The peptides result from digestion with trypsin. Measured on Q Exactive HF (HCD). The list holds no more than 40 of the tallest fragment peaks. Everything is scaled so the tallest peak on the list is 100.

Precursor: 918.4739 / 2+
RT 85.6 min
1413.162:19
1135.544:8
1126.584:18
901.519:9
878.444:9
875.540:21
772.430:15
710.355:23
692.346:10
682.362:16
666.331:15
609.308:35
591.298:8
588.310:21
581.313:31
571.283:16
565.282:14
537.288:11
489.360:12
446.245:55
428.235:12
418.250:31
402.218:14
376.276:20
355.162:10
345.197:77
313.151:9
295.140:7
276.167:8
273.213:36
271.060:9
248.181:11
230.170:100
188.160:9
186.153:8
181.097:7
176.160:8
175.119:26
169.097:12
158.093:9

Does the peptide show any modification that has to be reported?
Yes. To be listed: a TMT 6/10/11-plex tag on the N-terminus.

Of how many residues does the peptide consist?
The peptide has 15 residues.

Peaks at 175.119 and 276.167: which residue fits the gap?
The gap equals 101.048 and corresponds to threonine (T), which has a residue mass of 101.048.

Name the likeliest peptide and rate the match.
[+229.1629]-DTYTPAGEALPTNTR
Match probability: 0.99

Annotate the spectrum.
* 158.093 = y1-NH3
* 169.097 = PA internal
* 175.119 = y1
* 230.170 = intact tag
* 276.167 = y2
* 295.140 = PTN-H2O internal
* 313.151 = PTN internal
* 345.197 = b1
* 355.162 = PAGE internal
* 418.250 = a2
* 428.235 = b2-H2O
* 446.245 = b2
* 571.283 = y5-NH3
* 581.313 = a3
* 588.310 = y5
* 591.298 = b3-H2O
* 609.308 = b3
* 682.362 = a4
* 692.346 = b4-H2O
* 710.355 = b4
* 772.430 = y7
* 878.444 = b6
* 1126.584 = y11
* 1135.544 = b9

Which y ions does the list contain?
y1, y2, y5, y7 and y11.

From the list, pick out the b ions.
b1, b2, b3, b4, b6 and b9.